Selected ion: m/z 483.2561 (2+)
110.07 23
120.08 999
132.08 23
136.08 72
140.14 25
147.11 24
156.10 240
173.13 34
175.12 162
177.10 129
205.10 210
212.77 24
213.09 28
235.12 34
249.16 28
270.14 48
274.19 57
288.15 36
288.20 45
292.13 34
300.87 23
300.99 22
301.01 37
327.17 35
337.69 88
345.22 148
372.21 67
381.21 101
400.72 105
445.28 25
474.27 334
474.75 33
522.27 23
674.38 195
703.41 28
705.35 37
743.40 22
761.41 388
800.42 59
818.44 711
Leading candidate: FGSK(lac)EAVR
Confidence: good
Other possibilities: none in contention
Modified residues: lactylation on K4 | Error: -0.2 ppm | Explained intensity: 82% | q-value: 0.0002 | From protein: Alpha-1,4 glucan phosphorylase (LOC113206561, A0A6J1SCP9) | Stretches of unproven order: none
Peak assignments:
y1 +R 175.12
y2 +V 274.19
y3 +A 345.22
y4 +E 474.27
y5 +K(lac) 674.38
y5++ 337.69
y6 +S 761.41
y6++ 381.21
y7 +G 818.44
b2 +FG 205.10
b3 +S 292.13
y6-H2O 743.40
y6-H2O++ 372.21
y7-H2O 800.42
y7-H2O++ 400.72
a2 177.10
internal-SK(lac)-H2O 270.14
internal-SK(lac) 288.15
F immonium 120.08

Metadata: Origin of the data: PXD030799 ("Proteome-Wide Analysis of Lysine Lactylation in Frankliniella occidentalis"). The sample is from Frankliniella sp. BIOUG14947-G11. Conditions of this sample: material: whole insect; extract: anti-lactyllysine immunoaffinity enrichment. For digestion, trypsin was used. Instrument: Q Exactive HF (fragmentation by HCD).